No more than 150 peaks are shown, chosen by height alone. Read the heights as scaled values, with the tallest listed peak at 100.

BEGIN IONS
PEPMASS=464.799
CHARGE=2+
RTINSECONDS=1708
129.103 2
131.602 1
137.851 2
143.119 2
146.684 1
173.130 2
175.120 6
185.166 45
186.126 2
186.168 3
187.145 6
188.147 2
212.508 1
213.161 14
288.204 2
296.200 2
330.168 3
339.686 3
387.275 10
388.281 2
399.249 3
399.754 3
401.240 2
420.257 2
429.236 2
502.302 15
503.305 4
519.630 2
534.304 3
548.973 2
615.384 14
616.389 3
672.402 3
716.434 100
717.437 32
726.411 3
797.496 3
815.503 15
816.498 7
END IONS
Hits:
1. IVTLDVLR: 0.99
Chemical formula: C42H77N11O12
Calculated mass: 927.5753 Da
Matched intensity: 85%
Bonds covered: 7 of 7
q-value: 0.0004
Measured neutral mass: 927.583 Da
Peak annotations: 175.120 is y1+; 185.166 is a2+; 186.168 is a2+ iso1; 213.161 is b2+; 288.204 is y2+; 296.200 is b3-H2O+; 330.168 is internal TLD; 387.275 is y3+; 388.281 is y3+ iso1; 399.249 is y7-H2O++; 399.754 is y7-H2O++ iso1; 429.236 is internal VTLD; 502.302 is y4+; 503.305 is y4+ iso1; 615.384 is y5+; 616.389 is y5+ iso1; 716.434 is y6+; 717.437 is y6+ iso1; 797.496 is y7-H2O+; 815.503 is y7+

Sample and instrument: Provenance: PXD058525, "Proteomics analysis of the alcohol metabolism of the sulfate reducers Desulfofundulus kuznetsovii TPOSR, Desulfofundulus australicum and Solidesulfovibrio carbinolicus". Conditions of this sample: material: cells; genotype: wild type; treatment: electron donor: ethanol; dose: 20 mM; medium: sulfate basal medium with cobalt and vitamin B12; time: mid-exponential phase. Proteins were proteolysed with trypsin. For these measurements the instrument was Orbitrap Exploris 480 and fragmentation was done by HCD.